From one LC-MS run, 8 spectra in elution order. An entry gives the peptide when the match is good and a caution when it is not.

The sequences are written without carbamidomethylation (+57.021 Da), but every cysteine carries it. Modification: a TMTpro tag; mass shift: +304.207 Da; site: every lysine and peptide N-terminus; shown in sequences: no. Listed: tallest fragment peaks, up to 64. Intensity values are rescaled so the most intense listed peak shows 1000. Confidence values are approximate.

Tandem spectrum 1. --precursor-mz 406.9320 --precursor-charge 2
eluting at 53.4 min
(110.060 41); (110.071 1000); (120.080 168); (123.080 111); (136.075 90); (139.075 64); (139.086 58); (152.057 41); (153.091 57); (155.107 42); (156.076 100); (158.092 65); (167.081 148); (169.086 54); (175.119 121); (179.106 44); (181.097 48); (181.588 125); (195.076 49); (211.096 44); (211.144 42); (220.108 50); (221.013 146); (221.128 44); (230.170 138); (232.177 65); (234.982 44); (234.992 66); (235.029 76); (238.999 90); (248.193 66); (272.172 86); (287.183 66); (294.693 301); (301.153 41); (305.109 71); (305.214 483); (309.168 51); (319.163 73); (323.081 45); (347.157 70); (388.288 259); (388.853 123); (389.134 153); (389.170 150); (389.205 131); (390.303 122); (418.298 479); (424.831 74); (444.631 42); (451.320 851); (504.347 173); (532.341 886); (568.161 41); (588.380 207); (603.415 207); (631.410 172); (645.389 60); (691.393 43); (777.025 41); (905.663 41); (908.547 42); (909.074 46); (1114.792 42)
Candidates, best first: unassigned
Measured neutral mass: 811.849 Da

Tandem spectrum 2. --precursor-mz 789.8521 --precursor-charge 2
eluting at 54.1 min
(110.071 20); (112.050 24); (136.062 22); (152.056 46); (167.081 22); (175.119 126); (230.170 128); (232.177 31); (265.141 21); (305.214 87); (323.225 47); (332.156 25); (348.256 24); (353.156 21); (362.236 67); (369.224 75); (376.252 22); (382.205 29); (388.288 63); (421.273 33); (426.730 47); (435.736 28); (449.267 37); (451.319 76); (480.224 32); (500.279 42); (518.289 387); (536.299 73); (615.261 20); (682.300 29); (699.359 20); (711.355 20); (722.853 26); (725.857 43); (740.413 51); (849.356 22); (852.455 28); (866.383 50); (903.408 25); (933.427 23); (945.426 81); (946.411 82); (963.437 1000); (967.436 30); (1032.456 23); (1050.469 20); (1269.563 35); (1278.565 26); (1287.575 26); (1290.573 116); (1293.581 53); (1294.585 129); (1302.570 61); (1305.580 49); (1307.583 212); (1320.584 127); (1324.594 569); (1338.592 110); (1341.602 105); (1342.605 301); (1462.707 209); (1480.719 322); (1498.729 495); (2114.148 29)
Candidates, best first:
* GSS[Phospho]PPSAMMSSR: 0.98
Intensity explained: 34% | Organism: Mus musculus | Measured neutral mass: 1577.690 Da | Stretches of unproven order: P5-S6, A7-M8, M9-S11
Interpreted peaks: [(963.437, "y9"), (518.289, "b3-H3PO4"), (175.119, "y1"), (305.214, "cleaved tag"), (946.411, "y9-NH3"), (945.426, "y9-H2O"), (362.236, "b1"), (866.383, "y8"), (449.267, "b2"), (421.273, "a2"), (480.224, "y4"), (682.300, "y6"), (332.156, "y3-NH3"), (1032.456, "y10-H3PO4"), (849.356, "y8-NH3"), (615.261, "int. PPSAMM")]

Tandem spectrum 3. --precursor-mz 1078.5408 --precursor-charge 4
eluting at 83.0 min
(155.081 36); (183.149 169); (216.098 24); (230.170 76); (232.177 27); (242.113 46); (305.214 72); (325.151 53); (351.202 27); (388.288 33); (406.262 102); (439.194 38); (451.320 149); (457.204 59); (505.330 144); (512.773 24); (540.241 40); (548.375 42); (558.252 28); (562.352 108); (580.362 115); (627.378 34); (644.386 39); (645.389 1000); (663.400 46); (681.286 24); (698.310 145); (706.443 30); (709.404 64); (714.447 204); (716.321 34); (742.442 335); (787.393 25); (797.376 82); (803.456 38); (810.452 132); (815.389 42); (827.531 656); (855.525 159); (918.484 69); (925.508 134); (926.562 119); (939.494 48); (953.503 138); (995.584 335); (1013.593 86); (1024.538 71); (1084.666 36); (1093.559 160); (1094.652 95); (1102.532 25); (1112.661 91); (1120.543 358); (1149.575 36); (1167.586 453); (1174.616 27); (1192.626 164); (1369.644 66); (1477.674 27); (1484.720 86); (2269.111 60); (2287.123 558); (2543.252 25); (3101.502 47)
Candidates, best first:
* TVGT[Phospho]PIASVPGSTNTGTVPGSEKDSDPMETEEK: 0.99
Intensity explained: 63% | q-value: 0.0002 | Organism: Mus musculus | Measured neutral mass: 4310.134 Da | Stretches of unproven order: T4-I6, S8-V9, P10-V18, P19-D24, S25-D26, P27-M28
Interpreted peaks: [(645.389, "b4-H3PO4"), (2287.123, "y15"), (1167.586, "y7"), (742.442, "b5-H3PO4"), (1192.626, "b9-H2O"), (1093.559, "b8-H2O"), (855.525, "b6-H3PO4"), (451.320, "y1"), (505.330, "b2"), (953.503, "b6"), (925.508, "a6"), (810.452, "y4"), (926.562, "b7-H3PO4"), (580.362, "y2"), (562.352, "b3"), (406.262, "b1"), (1112.661, "b9-H3PO4"), (1013.593, "b8-H3PO4"), (305.214, "cleaved tag"), (1024.538, "b7"), (918.484, "int. PGSEKD"), (1369.644, "y9"), (709.404, "y3"), (2269.111, "y15-H2O"), (457.204, "int. PGSTN"), (939.494, "y5"), (3101.502, "y24"), (242.113, "int. PGS"), (803.456, "int. PGSEK"), (1149.575, "y7-H2O"), (155.081, "int. PG"), (558.252, "int. PGSTNT"), (216.098, "int. TN")]

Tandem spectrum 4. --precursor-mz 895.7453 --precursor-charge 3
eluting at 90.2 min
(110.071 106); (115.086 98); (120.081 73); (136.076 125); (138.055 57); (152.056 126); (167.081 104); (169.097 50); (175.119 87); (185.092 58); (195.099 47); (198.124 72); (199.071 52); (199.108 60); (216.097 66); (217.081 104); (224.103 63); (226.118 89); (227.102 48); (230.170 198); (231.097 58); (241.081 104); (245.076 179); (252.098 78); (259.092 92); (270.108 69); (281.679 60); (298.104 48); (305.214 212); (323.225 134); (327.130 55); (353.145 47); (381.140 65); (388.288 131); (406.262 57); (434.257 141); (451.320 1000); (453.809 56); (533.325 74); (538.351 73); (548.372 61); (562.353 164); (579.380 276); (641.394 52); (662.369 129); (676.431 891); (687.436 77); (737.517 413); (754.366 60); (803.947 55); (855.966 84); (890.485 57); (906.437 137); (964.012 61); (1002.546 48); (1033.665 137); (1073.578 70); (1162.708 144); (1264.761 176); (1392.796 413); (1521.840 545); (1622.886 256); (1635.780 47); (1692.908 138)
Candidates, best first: no peptide assigned
Measured neutral mass: 2684.214 Da

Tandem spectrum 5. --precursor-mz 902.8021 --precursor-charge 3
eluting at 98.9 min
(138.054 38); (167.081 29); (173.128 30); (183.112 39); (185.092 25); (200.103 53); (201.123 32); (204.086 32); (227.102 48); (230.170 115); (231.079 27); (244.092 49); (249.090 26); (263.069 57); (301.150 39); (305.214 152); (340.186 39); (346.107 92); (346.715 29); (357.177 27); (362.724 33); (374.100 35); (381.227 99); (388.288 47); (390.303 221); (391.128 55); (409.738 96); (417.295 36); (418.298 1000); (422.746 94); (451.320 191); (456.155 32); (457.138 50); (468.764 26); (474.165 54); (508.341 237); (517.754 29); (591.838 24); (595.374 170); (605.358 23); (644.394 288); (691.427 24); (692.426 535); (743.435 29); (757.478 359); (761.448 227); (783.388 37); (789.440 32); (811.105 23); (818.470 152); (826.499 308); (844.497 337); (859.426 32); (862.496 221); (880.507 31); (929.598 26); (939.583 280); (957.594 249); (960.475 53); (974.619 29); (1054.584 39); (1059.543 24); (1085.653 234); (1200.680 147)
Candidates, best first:
* IPEISIQDM[Oxidation]TAQVTS[Phospho]PSGK: 0.99
Intensity explained: 78% | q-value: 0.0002 | Organism: Mus musculus | Measured neutral mass: 2705.384 Da | Stretches of unproven order: P2-E3, S5-I6, M9-Q12
Interpreted peaks: [(418.298, "b1"), (692.426, "y4"), (757.478, "b4"), (826.499, "b5-H2O"), (644.394, "b3"), (939.583, "b6-H2O"), (957.594, "b6"), (508.341, "y2"), (1085.653, "b7"), (761.448, "y5-H3PO4"), (390.303, "a1"), (862.496, "y6-H3PO4"), (451.320, "y1"), (595.374, "y3"), (305.214, "cleaved tag"), (1200.680, "b8"), (381.227, "y5-H3PO4++"), (263.069, "int. DM[Oxidation]"), (391.128, "int. QDM[Oxidation]"), (960.475, "y6"), (200.103, "int. AQ"), (244.092, "int. QD"), (227.102, "int. PE"), (340.186, "int. PEI"), (183.112, "int. IS-H2O"), (301.150, "int. TAQ"), (201.123, "int. IS"), (859.426, "y5"), (173.128, "int. IS-CO"), (346.715, "y4++"), (167.081, "int. PS-H2O"), (231.079, "int. M[Oxidation]T-H2O"), (357.177, "int. IQD"), (929.598, "a6"), (249.090, "int. M[Oxidation]T"), (185.092, "int. PS"), (1059.543, "y7")]

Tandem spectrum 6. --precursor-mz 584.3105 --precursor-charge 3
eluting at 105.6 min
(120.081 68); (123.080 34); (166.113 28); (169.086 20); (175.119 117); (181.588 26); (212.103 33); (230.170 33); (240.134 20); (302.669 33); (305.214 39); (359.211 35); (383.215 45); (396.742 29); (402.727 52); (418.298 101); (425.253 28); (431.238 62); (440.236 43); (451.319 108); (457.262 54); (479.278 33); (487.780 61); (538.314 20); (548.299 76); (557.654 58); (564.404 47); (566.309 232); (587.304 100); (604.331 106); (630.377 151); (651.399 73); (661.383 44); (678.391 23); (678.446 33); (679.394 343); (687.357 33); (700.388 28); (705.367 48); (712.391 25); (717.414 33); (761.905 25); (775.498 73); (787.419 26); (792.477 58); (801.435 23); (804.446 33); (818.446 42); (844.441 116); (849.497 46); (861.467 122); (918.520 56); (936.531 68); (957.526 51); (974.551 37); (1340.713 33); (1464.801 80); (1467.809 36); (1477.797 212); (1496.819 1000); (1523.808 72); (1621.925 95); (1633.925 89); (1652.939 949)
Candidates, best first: unknown
Measured neutral mass: 1749.910 Da

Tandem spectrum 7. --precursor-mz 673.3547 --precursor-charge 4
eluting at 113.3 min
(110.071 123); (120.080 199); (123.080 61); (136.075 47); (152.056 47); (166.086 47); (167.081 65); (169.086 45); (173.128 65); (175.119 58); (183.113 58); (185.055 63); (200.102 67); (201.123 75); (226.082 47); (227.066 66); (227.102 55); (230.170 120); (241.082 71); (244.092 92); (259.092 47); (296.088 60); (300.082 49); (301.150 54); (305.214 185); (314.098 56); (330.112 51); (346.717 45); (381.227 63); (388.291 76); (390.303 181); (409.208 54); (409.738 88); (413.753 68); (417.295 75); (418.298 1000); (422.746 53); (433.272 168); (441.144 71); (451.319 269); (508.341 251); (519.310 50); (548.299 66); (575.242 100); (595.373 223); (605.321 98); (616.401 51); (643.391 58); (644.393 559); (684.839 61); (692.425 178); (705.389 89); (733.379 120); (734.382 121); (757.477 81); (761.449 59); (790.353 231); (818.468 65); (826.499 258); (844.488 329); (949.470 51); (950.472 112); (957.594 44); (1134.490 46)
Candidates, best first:
* IPEISIQDMTAQVTS[Phospho]PSGK: 0.95
Intensity explained: 52% | Organism: Mus musculus | Measured neutral mass: 2689.390 Da | Stretches of unproven order: P2-E3, S5-I6, Q7-S15
Interpreted peaks: [(418.298, "b1"), (644.393, "b3"), (451.319, "y1"), (826.499, "b5-H2O"), (508.341, "y2"), (595.373, "y3"), (305.214, "cleaved tag"), (390.303, "a1"), (692.425, "y4"), (244.092, "int. QD"), (757.477, "b4"), (201.123, "int. IS"), (200.102, "int. AQ"), (173.128, "int. IS-CO"), (381.227, "y5-H3PO4++"), (761.449, "y5-H3PO4"), (183.113, "int. IS-H2O"), (227.102, "int. PE"), (301.150, "int. TAQ"), (616.401, "a3"), (346.717, "y4++"), (957.594, "b6")]

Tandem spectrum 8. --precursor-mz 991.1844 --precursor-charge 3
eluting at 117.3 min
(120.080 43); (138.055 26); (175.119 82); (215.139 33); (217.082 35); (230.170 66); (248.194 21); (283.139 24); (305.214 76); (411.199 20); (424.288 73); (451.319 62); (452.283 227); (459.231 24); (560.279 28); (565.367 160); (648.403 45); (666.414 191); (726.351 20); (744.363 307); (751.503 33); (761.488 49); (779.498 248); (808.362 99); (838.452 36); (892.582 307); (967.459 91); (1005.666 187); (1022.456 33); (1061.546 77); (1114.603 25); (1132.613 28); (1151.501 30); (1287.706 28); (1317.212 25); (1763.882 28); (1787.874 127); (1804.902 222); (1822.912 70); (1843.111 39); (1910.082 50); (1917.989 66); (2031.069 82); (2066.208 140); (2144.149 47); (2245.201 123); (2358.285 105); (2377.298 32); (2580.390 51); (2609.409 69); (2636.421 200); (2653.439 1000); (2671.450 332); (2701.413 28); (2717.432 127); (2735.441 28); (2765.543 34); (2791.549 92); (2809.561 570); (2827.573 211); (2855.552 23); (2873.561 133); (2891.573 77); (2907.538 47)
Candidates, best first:
* FITLLLPGGAQTAVRPGS[Phospho]PSTSNM[Oxidation]R: 0.90
Intensity explained: 34% | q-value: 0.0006 | Organism: Mus musculus | Measured neutral mass: 2970.531 Da | Stretches of unproven order: P7-R15, P16-S18, P19-M24
Interpreted peaks: [(892.582, "b5"), (744.363, "y7-CH4SO"), (779.498, "b4"), (452.283, "b1"), (666.414, "b3"), (1005.666, "b6"), (565.367, "b2"), (2066.208, "b18-H3PO4"), (808.362, "y7"), (175.119, "y1"), (305.214, "cleaved tag"), (424.288, "a1"), (761.488, "b4-H2O"), (648.403, "b3-H2O"), (120.080, "imm. F"), (1843.111, "b15"), (751.503, "a4"), (560.279, "y5-CH4SO"), (459.231, "y4-CH4SO"), (283.139, "int. PGGA"), (411.199, "int. PGGAQ")]

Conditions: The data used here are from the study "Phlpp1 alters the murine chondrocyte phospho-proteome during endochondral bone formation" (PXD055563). In terms of species, the sample is from Mus musculus. Sample details: material: chondrocytes; extract: phosphopeptide enriched (Fe-NTA); fraction: 04. Digestion was done with trypsin. Tandem mass spectra were obtained on Orbitrap Fusion Lumos.